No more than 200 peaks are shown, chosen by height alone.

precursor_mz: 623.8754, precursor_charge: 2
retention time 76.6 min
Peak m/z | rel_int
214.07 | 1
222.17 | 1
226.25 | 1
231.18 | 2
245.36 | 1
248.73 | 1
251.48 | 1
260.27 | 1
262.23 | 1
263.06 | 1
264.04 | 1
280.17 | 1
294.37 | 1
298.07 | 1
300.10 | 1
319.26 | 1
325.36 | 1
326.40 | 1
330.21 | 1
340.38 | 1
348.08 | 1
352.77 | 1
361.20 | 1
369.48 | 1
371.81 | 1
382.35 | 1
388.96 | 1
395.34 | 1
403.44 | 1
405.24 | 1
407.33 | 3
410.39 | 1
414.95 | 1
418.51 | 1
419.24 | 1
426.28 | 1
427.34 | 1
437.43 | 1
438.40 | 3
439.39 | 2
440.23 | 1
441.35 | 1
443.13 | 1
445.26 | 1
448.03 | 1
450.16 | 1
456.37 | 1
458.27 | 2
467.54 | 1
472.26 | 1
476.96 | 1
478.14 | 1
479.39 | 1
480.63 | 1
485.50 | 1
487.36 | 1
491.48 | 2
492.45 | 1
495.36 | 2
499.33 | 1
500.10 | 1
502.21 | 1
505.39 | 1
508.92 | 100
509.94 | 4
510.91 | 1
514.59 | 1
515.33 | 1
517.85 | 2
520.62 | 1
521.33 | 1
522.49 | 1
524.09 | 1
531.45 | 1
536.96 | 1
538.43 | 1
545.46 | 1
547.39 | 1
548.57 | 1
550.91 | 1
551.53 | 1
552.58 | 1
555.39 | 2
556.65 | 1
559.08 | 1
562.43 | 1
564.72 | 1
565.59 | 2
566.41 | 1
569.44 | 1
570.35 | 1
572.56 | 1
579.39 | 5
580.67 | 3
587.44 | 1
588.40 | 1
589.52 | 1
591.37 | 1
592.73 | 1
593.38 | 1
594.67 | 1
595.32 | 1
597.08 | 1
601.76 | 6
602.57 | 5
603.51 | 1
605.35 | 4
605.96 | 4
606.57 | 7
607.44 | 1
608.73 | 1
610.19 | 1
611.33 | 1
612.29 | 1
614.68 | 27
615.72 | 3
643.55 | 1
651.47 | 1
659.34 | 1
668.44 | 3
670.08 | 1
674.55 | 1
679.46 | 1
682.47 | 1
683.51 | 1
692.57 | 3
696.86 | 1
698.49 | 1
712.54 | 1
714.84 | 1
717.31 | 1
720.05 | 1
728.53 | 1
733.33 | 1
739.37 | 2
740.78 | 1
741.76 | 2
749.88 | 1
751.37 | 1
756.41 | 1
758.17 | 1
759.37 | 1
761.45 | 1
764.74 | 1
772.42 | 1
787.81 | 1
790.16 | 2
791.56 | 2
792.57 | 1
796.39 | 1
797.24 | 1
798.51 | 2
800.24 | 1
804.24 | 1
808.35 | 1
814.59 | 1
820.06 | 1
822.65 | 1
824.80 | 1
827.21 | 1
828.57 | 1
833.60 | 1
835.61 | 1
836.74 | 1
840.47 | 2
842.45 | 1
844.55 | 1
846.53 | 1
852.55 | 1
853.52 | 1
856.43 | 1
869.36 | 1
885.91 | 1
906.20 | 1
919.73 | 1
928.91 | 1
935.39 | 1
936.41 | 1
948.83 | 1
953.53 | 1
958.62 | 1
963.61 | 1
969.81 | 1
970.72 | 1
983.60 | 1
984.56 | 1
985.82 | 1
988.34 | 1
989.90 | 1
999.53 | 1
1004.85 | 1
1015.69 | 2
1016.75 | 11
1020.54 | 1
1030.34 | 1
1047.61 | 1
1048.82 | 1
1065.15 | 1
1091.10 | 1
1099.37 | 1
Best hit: TEPQVLATLLR[+6.0201]
Confidence in the match: very high, 99%
Lower-ranked matches: none
PTMs: a heavy SILAC label on R11
Molecular formula: C49[13C]6H97N15O17
Theoretical neutral mass: 1245.7388 Da
Cleavages seen: 4 of 10
Measured neutral mass: 1245.736 Da
Fragment annotation: 231.18: b2+; 407.33: y3+; 438.40: b4-H2O+; 508.92: y9++; 555.39: b5+; 579.39: y5+; 614.68: prec-H2O++; 668.44: b6+; 692.57: y6+; 1016.75: y9+

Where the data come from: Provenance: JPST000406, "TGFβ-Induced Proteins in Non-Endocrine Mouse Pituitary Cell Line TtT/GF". Species sampled: Mus musculus. Sample conditions: strain: TtT/GF; material: cultured cells; silac mix: vehicle (light) and TGFβ (heavy); fraction: fraction 9. enzyme=trypsin. The instrument in this experiment was LTQ Orbitrap. The fragment scans are low resolution (about ±0.5 m/z).